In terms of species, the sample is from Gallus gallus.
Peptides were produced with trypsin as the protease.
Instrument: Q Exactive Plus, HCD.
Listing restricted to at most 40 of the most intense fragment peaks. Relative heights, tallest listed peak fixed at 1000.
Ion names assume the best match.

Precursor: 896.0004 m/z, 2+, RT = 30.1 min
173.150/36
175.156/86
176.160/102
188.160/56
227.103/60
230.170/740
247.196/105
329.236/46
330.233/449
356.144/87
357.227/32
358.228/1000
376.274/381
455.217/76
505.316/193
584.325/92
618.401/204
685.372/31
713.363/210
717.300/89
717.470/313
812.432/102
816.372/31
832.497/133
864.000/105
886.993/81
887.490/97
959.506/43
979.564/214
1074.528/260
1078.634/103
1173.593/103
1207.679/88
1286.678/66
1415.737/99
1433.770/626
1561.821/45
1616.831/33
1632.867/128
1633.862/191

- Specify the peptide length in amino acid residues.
  Residues: 11.

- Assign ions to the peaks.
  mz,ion
227.103,int(PE)
230.170,whole tag
330.233,a1
356.144,int(PEE)
358.228,b1
376.274,y1
505.316,y2
584.325,b3
618.401,y3
685.372,a4
713.363,b4
717.470,y4
812.432,b5
832.497,y5
886.993,precursor-H2O++
887.490,precursor-NH3++
959.506,b6
979.564,y6
1074.528,b7
1078.634,y7
1173.593,b8
1207.679,y8
1286.678,b9
1415.737,b10
1433.770,y10

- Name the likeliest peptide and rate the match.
  #1 [+229.1629]-QPEEVFDVLEK[+229.1629] - 99%

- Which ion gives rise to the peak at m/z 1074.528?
  m/z 1074.528: b7, the first 7 residues (QPEEVFD), charge 1+.

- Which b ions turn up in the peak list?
  b1, b3, b4, b5, b6, b7, b8, b9 and b10.